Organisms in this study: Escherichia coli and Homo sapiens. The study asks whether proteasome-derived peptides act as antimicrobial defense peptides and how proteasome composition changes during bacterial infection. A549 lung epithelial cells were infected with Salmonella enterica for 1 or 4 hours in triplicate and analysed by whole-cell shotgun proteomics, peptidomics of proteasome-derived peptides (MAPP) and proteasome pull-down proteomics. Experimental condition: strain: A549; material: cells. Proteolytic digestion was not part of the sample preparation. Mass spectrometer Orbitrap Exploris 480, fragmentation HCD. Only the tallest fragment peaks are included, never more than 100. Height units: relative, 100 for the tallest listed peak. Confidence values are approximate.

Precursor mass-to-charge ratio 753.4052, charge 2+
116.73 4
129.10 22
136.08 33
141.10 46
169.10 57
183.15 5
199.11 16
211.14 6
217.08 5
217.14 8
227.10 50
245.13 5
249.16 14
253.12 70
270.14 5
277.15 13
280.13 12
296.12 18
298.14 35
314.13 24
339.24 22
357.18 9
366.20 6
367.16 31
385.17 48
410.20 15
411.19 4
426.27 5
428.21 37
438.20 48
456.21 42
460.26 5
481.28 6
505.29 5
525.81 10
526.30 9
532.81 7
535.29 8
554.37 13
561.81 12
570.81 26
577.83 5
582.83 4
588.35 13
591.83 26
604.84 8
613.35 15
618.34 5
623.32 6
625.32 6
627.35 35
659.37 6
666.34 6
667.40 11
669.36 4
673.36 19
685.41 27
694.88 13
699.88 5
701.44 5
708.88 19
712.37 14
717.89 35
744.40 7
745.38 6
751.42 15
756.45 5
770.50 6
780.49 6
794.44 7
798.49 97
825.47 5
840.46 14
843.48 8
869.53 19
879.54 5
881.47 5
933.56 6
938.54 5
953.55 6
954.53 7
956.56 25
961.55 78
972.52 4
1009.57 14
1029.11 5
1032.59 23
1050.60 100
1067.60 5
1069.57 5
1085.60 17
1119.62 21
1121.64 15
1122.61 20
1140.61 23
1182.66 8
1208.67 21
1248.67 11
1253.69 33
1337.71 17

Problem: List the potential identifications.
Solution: APESAPLKSKMIYA
Confidence: near certain

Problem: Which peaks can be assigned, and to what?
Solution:
136.08 immonium Y
141.10 a2
169.10 b2
183.15 int. PL-CO
199.11 int. PE-CO
211.14 int. PL
217.08 int. ES
217.14 int. MI-CO
227.10 int. PE
245.13 int. MI
249.16 int. IY-CO
253.12 y2
270.14 a3
277.15 int. IY
280.13 b3-H2O
296.12 int. PES-H2O
298.14 b3
314.13 int. PES
339.24 int. PLK
357.18 a4
366.20 y3
367.16 b4-H2O
385.17 b4
426.27 int. PLKS
428.21 a5
438.20 b5-H2O
456.21 b5
460.26 int. SKMI
505.29 b10(2+)
525.81 y9(2+)
554.37 int. PLKSK
561.81 b11-H2O(2+)
570.81 b11(2+)
604.84 y11(2+)
618.34 b12-H2O(2+)
627.35 b12(2+)
666.34 b7
669.36 y12(2+)
685.41 int. PLKSKM
699.88 b13-H2O(2+)
708.88 b13(2+)
712.37 y6
717.89 y13(2+)
744.40 precursor-H2O(2+)
794.44 b8
840.46 y7
881.47 b9
953.55 y8
1009.57 b10
1032.59 y9-H2O
1050.60 y9
1121.64 y10
1140.61 b11
1208.67 y11
1253.69 b12
1337.71 y12

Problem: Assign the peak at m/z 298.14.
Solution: m/z 298.14 = b3; the first 3 residues (APE), charge 1+.

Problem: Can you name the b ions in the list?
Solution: b2, b3, b4, b5, b7, b8, b9, b10, b11, b12 and b13.

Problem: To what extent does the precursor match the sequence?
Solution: The calculated m/z equals 753.4053; accordingly, the error equals -0.1 ppm.

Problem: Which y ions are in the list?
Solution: y2, y3, y6, y7, y8, y9, y10, y11, y12 and y13.